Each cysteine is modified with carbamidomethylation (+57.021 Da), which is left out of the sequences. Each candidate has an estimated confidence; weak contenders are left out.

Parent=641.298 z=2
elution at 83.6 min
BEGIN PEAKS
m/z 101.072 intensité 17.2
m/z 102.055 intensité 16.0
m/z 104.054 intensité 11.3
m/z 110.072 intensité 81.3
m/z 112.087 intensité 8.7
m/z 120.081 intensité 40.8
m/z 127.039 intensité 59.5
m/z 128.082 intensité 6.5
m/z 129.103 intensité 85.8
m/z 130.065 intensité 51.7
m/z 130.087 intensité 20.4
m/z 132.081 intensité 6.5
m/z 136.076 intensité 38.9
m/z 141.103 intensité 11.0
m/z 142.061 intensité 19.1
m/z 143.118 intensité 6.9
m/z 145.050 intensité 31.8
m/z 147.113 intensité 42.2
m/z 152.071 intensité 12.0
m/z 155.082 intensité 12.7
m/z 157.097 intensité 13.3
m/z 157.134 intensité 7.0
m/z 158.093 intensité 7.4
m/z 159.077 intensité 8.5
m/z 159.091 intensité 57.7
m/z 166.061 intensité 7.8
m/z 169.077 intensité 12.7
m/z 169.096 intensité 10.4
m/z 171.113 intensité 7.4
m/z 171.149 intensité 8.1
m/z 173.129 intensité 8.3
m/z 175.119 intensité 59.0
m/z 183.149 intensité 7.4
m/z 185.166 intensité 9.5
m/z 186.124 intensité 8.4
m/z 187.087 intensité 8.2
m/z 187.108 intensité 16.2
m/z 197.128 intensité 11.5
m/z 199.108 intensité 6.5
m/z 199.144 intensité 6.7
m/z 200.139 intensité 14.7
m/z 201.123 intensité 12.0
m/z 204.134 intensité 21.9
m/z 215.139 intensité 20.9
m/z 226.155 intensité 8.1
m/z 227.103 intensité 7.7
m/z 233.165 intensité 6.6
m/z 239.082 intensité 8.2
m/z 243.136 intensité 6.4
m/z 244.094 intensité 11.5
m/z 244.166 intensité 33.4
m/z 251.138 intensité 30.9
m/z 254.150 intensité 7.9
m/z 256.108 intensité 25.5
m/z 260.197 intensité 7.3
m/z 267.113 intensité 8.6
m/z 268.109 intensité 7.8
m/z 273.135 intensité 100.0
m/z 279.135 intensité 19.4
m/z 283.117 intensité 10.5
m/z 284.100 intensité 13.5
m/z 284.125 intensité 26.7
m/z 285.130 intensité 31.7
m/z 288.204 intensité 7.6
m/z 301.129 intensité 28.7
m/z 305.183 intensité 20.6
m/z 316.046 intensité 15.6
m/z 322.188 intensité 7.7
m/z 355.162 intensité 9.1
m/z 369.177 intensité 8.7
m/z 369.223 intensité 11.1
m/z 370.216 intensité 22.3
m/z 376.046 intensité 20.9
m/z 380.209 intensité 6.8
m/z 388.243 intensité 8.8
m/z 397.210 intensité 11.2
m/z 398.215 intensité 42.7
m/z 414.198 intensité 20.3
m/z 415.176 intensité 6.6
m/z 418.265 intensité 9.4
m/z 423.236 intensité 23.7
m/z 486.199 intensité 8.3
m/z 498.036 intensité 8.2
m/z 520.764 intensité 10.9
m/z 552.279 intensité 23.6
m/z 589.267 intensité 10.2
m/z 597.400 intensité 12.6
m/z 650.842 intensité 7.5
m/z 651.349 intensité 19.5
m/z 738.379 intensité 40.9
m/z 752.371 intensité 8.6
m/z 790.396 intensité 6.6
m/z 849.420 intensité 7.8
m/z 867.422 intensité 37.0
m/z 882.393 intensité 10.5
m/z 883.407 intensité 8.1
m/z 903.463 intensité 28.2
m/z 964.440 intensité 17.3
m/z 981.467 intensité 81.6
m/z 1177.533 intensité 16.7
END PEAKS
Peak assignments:
y1	175.119
y2	322.188
y3	423.236
y4	552.279
y5	651.349
y6	738.379
y7	867.422
y8	981.467
b2	301.129
b3	415.176
y1-17	158.093
y7-18	849.420
y8-17	964.440
b2-18	283.117
a2	273.135
imm E	102.055
imm R-17	112.087
imm F	120.081
imm W	159.091
Call: NWNESVETFR (0.99)
Elemental formula: C56H80N16O19; Explained intensity: 30%; Cleavages seen: 8 of 9; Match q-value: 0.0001; Taxon: Caenorhabditis elegans; Measured neutral mass: 1280.581 Da

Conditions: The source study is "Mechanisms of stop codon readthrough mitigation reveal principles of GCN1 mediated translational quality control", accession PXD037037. Species in the dataset: Caenorhabditis elegans and Homo sapiens. Enzyme: trypsin. Fragment spectra were generated by HCD and measured on Q Exactive HF.